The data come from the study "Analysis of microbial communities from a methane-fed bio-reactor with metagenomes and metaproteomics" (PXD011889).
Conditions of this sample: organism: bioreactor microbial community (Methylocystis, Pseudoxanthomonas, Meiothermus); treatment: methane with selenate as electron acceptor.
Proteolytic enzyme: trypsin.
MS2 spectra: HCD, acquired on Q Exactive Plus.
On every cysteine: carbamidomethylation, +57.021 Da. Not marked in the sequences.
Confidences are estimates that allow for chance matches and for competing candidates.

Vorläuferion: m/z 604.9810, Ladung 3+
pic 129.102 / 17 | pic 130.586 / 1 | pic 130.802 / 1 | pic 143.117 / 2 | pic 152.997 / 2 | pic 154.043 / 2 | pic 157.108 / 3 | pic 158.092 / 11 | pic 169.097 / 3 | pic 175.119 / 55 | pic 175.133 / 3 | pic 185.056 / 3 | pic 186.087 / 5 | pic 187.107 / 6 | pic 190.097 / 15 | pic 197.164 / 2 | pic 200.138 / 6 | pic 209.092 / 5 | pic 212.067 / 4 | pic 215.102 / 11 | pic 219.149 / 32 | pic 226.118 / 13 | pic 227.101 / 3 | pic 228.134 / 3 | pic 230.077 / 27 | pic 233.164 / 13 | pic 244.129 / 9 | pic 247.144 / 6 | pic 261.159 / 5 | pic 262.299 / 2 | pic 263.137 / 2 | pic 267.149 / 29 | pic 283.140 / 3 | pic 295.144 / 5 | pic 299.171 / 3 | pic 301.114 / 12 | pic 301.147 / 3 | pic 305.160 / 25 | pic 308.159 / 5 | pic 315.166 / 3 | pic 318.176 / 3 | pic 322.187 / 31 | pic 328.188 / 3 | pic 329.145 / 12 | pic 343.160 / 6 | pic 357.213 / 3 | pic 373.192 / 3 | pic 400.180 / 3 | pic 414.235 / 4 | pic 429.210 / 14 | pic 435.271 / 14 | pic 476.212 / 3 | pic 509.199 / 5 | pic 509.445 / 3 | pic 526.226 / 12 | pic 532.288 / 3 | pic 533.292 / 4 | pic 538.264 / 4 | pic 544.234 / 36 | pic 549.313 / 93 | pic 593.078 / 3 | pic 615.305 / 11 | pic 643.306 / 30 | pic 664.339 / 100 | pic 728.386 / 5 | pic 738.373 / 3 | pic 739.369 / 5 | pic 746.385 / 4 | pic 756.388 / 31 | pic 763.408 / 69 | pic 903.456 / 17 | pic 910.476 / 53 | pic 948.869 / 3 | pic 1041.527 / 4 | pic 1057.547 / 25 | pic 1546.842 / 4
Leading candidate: DKGQDVLFFVDNIFR
P(correct): 0.99
Not ruled out: none found
Elemental formula: C84H125N21O24; Precursor mass error: +0.3 ppm; Bonds covered: 13 of 14; Order not fixed by the main ion series: D1-K2
Fragment ions:
y1 175.119
y2 322.187
y3 435.271
y4 549.313
y5 664.339
y6 763.408
y7 910.476
y8 1057.547
b2 244.129
b3 301.147
b4 429.210
b5 544.234
b6 643.306
b7 756.388
b8 903.456
y1-H2O 157.108
y1-NH3 158.092
y2-NH3 305.160
y4-NH3 532.288
b2-H2O 226.118
b2-NH3 227.101
b3-H2O 283.140
b5-H2O 526.226
b7-H2O 738.373
a6 615.305
int. GQ 186.087
int. DV-CO 187.107
int. NI-CO 200.138
int. DV 215.102
int. FV-CO 219.149
int. NI 228.134
int. DN 230.077
int. LF-CO 233.164
int. FV 247.144
int. LF 261.159
int. FF-CO 267.149
int. FF 295.144
int. GQD 301.114
int. DVL 328.188
int. VDN 329.145
int. QDV 343.160
int. GQDV 400.180
int. FVDN 476.212